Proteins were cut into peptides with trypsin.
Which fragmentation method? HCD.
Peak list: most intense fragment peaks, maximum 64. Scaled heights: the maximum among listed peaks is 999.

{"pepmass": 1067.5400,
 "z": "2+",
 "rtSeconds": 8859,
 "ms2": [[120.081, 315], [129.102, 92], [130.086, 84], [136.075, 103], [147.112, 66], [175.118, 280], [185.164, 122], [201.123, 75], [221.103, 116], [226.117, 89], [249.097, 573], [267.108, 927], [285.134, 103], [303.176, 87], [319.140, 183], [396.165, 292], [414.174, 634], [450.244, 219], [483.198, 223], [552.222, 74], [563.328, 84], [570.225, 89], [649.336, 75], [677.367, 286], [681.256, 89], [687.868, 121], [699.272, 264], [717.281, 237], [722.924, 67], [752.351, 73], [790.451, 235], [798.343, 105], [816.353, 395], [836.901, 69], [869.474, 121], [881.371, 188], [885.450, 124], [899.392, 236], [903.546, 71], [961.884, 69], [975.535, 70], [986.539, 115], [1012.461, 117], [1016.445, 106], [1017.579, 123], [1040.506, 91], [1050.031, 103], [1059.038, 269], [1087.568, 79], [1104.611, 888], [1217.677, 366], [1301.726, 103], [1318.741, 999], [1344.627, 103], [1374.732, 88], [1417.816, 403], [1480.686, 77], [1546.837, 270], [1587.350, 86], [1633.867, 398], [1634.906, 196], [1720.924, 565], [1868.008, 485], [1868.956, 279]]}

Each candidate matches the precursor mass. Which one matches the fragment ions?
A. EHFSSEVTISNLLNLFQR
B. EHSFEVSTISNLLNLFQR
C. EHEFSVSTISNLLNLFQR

Final answer: A, EHFSSEVTISNLLNLFQR. Matched b and y ions per candidate: 21 for A, 16 for B and 15 for C.

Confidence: 0.99
Ions assigned:
175.118  y1
303.176  y2
450.244  y3
563.328  y4
677.367  y5
790.451  y6
903.546  y7
1017.579  y8
1104.611  y9
1217.677  y10
1318.741  y11
1417.816  y12
1546.837  y13
1633.867  y14
1720.924  y15
1868.008  y16
267.108  b2
414.174  b3
717.281  b6
816.353  b7
1344.627  b12
1087.568  y9-NH3
1301.726  y11-NH3
249.097  b2-H2O
396.165  b3-H2O
483.198  b4-H2O
570.225  b5-H2O
699.272  b6-H2O
798.343  b7-H2O
899.392  b8-H2O
1012.461  b9-H2O
1059.038  parent-NH3 2+
201.123  internal VT
285.134  internal HF
120.081  imm(F)